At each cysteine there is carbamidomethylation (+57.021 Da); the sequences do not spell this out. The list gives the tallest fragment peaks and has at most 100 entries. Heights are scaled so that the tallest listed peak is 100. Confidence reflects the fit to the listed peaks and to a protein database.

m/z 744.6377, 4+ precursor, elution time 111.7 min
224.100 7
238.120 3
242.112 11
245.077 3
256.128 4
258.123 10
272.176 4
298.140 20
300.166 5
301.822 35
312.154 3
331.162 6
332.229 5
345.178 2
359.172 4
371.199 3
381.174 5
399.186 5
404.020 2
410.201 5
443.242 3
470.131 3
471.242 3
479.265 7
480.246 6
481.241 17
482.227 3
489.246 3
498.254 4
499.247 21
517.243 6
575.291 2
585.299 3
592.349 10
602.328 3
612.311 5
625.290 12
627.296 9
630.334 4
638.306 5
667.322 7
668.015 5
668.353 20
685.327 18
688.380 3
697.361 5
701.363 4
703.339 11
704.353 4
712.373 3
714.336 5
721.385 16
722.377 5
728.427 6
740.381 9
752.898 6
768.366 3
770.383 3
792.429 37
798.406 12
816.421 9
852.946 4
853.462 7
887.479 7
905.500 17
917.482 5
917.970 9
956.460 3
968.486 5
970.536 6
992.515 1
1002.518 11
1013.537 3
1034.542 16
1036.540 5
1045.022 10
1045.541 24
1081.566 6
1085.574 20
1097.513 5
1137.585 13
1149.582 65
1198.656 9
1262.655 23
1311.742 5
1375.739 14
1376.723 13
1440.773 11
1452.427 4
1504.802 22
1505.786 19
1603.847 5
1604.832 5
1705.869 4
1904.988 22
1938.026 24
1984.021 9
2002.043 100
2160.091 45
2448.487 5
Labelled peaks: {"238.120": "internal ASP-H2O", "245.077": "internal DE", "256.128": "internal ASP", "258.123": "internal AW", "298.140": "internal PAE", "331.162": "internal GTTA", "332.229": "y3", "345.178": "b4", "359.172": "internal TAW", "399.186": "internal PAET", "471.242": "internal ELLD", "479.265": "y4", "498.254": "internal PAETV", "499.247": "b6-H2O", "575.291": "y10++", "592.349": "y5", "627.296": "internal PAETVE", "668.015": "y18+++", "685.327": "b7-H2O", "688.380": "y12++", "703.339": "b7", "704.353": "y6-NH3", "721.385": "y6", "728.427": "y7-CH4SO", "740.381": "parent-NH3++++", "752.898": "y13++", "792.429": "y7", "798.406": "b8-H2O", "816.421": "b8", "852.946": "y15++", "887.479": "b9", "905.500": "y8", "917.482": "y16++", "992.515": "y18-H2O++", "1034.542": "y9", "1036.540": "y19-NH3++", "1045.022": "y19++", "1085.574": "y10-CH4SO", "1149.582": "y10", "1262.655": "y11", "1311.742": "y12-CH4SO", "1375.739": "y12", "1504.802": "y13", "1603.847": "y14", "1904.988": "y17", "1938.026": "y18-CH4SO", "1984.021": "y18-H2O", "2002.043": "y18", "2160.091": "y20"}
First choice: SVGTTAWIASPAETVELLDELAELM[Oxidation]GKK (0.99)
Elemental formula: C131H215N31O45S; Share of listed intensity explained: 65%; Cleavages seen: 20 of 27; Measured neutral mass: 2974.522 Da; Order taken from the database: S1-T4, T5-W7, G26-K28

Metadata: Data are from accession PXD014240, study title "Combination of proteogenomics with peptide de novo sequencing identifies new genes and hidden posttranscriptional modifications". Organism: Sordaria macrospora. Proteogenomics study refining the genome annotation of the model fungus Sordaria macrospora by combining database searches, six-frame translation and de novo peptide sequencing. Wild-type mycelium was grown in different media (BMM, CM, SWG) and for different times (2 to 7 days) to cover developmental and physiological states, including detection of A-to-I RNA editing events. Experimental condition: strain: R19027 (wild type); genotype: wild type; genome: PRJNA391581; material: mycelium; time: 7 days; medium: BMM liquid medium; method: trypsin digestion, pH 8. The peptides come from proteins digested with trypsin.